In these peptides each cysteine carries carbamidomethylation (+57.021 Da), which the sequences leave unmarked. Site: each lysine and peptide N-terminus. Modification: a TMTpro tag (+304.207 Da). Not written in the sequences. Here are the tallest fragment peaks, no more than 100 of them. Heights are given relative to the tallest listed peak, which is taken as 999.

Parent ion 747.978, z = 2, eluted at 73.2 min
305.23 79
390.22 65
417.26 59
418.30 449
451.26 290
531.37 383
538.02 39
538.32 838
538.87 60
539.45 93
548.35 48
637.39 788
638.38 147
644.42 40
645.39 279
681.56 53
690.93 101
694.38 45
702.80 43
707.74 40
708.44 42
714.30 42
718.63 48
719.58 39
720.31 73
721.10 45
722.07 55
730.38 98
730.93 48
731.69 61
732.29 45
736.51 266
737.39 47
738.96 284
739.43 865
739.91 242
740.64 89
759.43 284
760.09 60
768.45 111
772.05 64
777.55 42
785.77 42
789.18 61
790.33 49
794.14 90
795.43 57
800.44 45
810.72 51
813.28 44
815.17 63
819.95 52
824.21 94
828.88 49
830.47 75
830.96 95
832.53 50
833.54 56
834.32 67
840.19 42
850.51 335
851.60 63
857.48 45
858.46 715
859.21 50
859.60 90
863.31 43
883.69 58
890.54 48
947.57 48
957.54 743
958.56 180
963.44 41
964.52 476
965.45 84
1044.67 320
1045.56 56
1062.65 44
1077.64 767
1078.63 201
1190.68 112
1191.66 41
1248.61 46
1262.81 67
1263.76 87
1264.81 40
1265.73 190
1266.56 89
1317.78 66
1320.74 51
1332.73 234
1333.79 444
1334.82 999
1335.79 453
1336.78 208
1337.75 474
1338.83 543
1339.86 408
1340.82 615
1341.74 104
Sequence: LLNNVVSK
Posterior probability: 0.99
Modified residues: only the fixed ones; Formula: C55[13C]14H121N13[15N]4O18; Calculated mass: 1493.9427 Da; Matched intensity: 50%; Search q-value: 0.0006; Measured neutral mass: 1493.941 Da; Stretches of unproven order: none
What each peak is: y1 at 451.26, y2 at 538.32, y3 at 637.39, y4 at 736.51, y5 at 850.51, y6 at 964.52, y7 at 1077.64, b1 at 418.30, b2 at 531.37, b3 at 645.39, b4 at 759.43, b5 at 858.46, b6 at 957.54, b7 at 1044.67, y5-H2O at 832.53, y5-NH3 at 833.54, y6-NH3 at 947.57, a1 at 390.22, a5 at 830.47, prec-H2O 2+ at 739.43, y3 isotope at 638.38, y4 isotope at 737.39, y5 isotope at 851.60, b6 isotope at 958.56, y6 isotope at 965.45, b7 isotope at 1045.56, y7 isotope at 1078.63

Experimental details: The sample material stems from Macaca mulatta. Experimental condition: run type: fraction series; material: seminal fluid; mixed conditions: pre-THC, moderate THC, heavy THC and post-discontinuation samples plus pooled reference. Enzymatic digestion was performed using trypsin. Measurements were performed with Orbitrap Fusion as the instrument. The fragment scans are low resolution (about ±0.5 m/z).